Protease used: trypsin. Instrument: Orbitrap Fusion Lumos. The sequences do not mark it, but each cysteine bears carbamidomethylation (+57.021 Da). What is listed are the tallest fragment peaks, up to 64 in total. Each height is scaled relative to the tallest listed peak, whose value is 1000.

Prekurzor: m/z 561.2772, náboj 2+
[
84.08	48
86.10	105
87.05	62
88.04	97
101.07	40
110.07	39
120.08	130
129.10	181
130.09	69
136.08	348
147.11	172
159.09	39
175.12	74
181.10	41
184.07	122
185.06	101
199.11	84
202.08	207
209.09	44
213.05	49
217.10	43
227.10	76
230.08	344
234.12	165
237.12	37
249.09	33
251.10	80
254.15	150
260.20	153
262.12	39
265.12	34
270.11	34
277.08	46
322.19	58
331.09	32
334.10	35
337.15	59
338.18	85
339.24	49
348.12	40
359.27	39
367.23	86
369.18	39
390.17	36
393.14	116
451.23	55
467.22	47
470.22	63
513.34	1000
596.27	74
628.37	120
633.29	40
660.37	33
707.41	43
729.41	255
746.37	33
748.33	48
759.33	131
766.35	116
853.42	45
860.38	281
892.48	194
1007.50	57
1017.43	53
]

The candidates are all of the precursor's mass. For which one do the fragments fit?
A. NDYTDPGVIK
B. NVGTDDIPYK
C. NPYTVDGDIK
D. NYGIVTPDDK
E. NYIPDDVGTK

NDYTDPGVIK, labeled A.

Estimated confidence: 0.99
What each peak is:
| m/z | ion |
|---|---|
| 84.08 | immonium K-NH3 |
| 86.10 | immonium L/I |
| 87.05 | a1 |
| 88.04 | immonium D |
| 129.10 | y1-H2O |
| 130.09 | y1-NH3 |
| 136.08 | immonium Y |
| 147.11 | y1 |
| 202.08 | a2 |
| 213.05 | b2-NH3 |
| 230.08 | b2 |
| 237.12 | YT-CO internal |
| 254.15 | PGV internal |
| 260.20 | y2 |
| 265.12 | YT internal |
| 270.11 | DPG internal |
| 359.27 | y3 |
| 367.23 | PGVI internal |
| 369.18 | DPGV internal |
| 393.14 | b3 |
| 513.34 | y5 |
| 628.37 | y6 |
| 729.41 | y7 |
| 892.48 | y8 |
| 1007.50 | y9 |
Probably mixed in: NFTYEEYR/2 at m/z 561.25, with y1 175.12, b2 262.12, y2 338.18, y3 467.22, y4 596.27, y5 759.33, y6 860.38